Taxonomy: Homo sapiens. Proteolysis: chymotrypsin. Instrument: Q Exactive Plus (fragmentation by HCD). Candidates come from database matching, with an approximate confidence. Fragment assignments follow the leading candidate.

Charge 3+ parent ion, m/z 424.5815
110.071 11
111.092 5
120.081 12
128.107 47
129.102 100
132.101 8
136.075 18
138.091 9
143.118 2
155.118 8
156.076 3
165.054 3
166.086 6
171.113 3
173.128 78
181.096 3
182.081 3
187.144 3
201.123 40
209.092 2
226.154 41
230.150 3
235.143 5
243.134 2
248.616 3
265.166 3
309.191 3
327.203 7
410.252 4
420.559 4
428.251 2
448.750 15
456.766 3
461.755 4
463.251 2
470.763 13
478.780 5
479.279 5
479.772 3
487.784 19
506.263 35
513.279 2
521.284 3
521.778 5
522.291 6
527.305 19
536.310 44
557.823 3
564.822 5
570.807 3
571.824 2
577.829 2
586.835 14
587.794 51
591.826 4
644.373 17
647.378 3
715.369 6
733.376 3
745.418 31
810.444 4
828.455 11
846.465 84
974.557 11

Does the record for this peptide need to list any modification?
No, there is none to report.

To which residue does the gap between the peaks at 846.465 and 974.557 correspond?
gap=128.092; residue=lysine (K); residue mass=128.095

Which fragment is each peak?
y1 at 132.101, y6 at 644.373, y7 at 745.418, y8 at 846.465, y9 at 974.557, y9^2 at 487.784, y10^2 at 536.310, y11^2 at 586.835, b2 at 201.123, b9^2 at 456.766, y2-18 at 243.134, y8-18 at 828.455, y9-18^2 at 478.780, y10-18^2 at 527.305, y11-18^2 at 577.829, a2 at 173.128, internal-PK at 226.154, internal-KT at 230.150, internal-TPK-18 at 309.191, internal-TPK at 327.203, internal-TPKT at 428.251, y9-18^2 isotope at 479.279

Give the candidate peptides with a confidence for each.
VTPKTTGARVEL [0.99]

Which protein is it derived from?
2',3'-cyclic-nucleotide 3'-phosphodiesterase (CNP, P09543), residues 291 to 302.